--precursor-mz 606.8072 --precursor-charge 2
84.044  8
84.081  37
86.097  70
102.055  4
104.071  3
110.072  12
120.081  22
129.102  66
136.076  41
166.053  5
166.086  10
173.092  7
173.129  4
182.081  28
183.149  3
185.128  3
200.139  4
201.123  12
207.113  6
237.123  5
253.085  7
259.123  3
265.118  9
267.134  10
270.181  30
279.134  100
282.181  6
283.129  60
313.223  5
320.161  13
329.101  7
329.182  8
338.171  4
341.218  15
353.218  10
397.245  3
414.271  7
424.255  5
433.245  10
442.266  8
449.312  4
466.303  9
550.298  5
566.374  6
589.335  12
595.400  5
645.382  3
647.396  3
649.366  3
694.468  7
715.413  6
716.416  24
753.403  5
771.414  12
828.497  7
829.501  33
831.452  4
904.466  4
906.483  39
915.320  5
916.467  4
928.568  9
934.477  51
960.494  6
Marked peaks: 182.081 y1 +Y; 279.134 y2 +P; 771.414 b6; 934.477 b7 +Y; 753.403 b6-H2O; 916.467 b7-H2O; 906.483 a7; 86.097 L/I immonium; 136.076 Y immonium
Putative peptide: LIRDWSYPY - strong
Molecular formula: C59H81N13O15 | Theoretical neutral mass: 1211.5975 Da | Explained intensity: 37% | Protein's organism: Homo sapiens

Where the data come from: Species listed for the study: Homo sapiens and Human immunodeficiency virus 1. The peptides under study were measured in the absence of a protease digestion step. The mass spectrometer was Q Exactive HF.